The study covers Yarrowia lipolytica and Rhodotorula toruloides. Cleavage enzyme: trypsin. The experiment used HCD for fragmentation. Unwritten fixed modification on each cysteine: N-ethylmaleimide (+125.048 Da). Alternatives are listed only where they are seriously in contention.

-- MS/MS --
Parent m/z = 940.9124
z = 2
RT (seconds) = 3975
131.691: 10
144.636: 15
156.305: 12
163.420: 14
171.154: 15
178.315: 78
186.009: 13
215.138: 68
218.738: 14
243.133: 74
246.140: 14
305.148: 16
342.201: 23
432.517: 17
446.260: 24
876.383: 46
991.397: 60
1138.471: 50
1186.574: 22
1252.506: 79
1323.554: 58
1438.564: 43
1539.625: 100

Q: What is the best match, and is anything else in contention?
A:
#1 ELVTDANFDCSDEGIK: very strong, 99%

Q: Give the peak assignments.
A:
215.14	a2
243.13	b2
342.20	b3
446.26	y4
876.38	y7
991.40	y8
1138.47	y9
1252.51	y10
1323.55	y11
1438.56	y12
1539.63	y13